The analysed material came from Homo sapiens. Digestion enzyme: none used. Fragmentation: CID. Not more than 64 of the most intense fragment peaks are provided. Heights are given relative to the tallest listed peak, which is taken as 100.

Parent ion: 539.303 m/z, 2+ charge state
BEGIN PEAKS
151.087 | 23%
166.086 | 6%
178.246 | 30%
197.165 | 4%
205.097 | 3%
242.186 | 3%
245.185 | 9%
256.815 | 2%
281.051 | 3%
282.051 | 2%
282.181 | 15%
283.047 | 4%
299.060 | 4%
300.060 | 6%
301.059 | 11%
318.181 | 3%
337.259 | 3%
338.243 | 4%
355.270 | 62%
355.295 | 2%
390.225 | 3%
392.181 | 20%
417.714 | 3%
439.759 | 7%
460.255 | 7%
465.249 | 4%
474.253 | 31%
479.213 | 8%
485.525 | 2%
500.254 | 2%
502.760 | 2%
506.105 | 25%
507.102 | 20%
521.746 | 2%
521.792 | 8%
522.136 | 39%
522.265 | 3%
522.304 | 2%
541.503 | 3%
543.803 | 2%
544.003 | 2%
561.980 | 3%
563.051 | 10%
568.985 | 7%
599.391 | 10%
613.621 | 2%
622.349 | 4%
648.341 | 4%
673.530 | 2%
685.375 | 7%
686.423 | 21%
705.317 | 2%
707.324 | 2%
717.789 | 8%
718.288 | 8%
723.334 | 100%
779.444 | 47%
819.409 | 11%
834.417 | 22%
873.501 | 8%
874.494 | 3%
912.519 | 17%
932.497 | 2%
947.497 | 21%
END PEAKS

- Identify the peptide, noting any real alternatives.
  KILPFSPEF, probability 99%

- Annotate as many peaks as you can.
  y1 = 166.09, b2 = 242.19, b3-H2O = 337.26, b3-NH3 = 338.24, b3 = 355.27, y3 = 392.18, y4 = 479.21, b5 = 599.39, b6 = 686.42, y6 = 723.33, b8 = 912.52

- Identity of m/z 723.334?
  You are looking at y6 at m/z 723.334, which corresponds to the last 6 residues (PFSPEF), charge 1+.